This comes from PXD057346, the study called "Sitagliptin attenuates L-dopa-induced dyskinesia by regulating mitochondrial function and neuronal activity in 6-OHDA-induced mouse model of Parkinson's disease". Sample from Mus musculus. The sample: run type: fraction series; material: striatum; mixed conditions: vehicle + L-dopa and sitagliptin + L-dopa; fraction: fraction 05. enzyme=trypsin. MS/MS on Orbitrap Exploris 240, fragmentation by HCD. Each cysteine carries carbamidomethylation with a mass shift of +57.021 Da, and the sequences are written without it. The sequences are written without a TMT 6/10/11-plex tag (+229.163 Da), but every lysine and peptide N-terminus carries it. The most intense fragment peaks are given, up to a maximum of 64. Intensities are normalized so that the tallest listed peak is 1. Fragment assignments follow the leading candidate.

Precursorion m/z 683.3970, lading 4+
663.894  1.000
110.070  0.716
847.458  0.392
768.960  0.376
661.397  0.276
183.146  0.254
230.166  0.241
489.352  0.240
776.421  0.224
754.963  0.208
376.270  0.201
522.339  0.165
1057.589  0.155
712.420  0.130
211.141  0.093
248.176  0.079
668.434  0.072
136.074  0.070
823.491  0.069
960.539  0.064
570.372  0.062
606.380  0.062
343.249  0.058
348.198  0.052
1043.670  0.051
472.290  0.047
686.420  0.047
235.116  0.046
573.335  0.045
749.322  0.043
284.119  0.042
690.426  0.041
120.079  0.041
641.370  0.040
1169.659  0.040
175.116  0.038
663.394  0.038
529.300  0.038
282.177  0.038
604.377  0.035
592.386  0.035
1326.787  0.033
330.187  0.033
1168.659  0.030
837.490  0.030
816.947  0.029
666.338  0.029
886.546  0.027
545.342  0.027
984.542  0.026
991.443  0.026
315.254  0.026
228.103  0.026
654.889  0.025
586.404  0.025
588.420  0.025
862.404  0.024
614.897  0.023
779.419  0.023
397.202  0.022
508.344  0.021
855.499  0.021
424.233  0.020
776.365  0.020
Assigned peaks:
b8++ 663.894
imm. H 110.070
y6 847.458
b10++ 768.960
y4 661.397
int(PL-CO) 183.146
cleaved tag 230.166
y2 489.352
y5 776.421
y1 376.270
b5++ 522.339
y8 1057.589
b9++ 712.420
int(PL) 211.141
y7 960.539
b7++ 606.380
b1 343.249
int(PLH) 348.198
b5 1043.670
b2 472.290
b4 686.420
int(HP) 235.116
b3 573.335
int(PAD) 284.119
int(KPAD) 641.370
y8++ 529.300
int(PIA) 282.177
y3 604.377
b8 1326.787
b11++ 837.490
a3 545.342
a1 315.254
b8-H2O++ 654.889
int(ADPL) 397.202
y6++ 424.233
Sequence: IETIKPADPLHPIAN[+0.9840]GDIK (high)
Modifications: deamidation on N15; Formula: C116[13C]12H211N26[15N]3O35; Calculated mass: 2729.5936 Da; Precursor error: -12.7 ppm; Share of listed intensity explained: 81%; Cleavages seen: 17 of 18; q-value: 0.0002; Source protein: SUN domain-containing ossification factor (Suco, Q8C341); Protein positions: 1114-1132